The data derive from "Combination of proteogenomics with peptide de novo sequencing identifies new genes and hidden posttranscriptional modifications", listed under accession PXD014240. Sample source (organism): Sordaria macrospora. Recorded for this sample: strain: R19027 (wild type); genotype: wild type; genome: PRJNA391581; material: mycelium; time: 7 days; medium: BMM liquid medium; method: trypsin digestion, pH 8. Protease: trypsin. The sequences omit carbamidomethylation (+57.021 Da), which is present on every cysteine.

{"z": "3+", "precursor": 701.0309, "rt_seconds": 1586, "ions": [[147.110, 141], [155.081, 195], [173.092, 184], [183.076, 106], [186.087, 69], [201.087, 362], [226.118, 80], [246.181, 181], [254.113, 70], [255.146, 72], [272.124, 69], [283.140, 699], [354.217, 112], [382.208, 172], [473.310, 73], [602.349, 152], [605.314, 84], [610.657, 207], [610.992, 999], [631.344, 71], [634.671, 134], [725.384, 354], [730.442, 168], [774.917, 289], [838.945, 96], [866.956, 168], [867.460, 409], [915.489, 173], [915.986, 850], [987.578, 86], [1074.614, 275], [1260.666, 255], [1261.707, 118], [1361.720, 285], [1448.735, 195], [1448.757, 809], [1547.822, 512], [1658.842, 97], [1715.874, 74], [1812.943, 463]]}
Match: EAAPGQVSTGESGSIKEGAVVK [0.99]
Modifications: none
Precursor error: +0.5 ppm
Share of listed intensity explained: 62%
Cleavages seen: 14 of 21
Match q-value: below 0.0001
Protein's organism: Sordaria macrospora
Measured neutral mass: 2100.071 Da
Stretches of unproven order: E1-A2, G5-Q6, G10-E11, G13-I15, G18-V20
Assignments: {"1448.757": "y15+", "283.140": "internal-PGQ", "1547.822": "y16+", "1812.943": "y19-NH3+", "201.087": "b2+", "1361.720": "y14+", "1074.614": "y11+", "1260.666": "y13+", "610.657": "y19+++", "155.081": "internal-PG", "173.092": "a2+", "246.181": "y2+", "915.489": "y19++", "382.208": "internal-PGQV", "866.956": "y18++", "730.442": "y7+", "602.349": "y6+", "147.110": "y1+", "183.076": "b2-H2O+", "1658.842": "y17-NH3+", "987.578": "y10+", "226.118": "internal-APG", "1715.874": "y18-NH3+", "473.310": "y5+", "254.113": "b3-H2O+", "186.087": "internal-GQ", "272.124": "b3+"}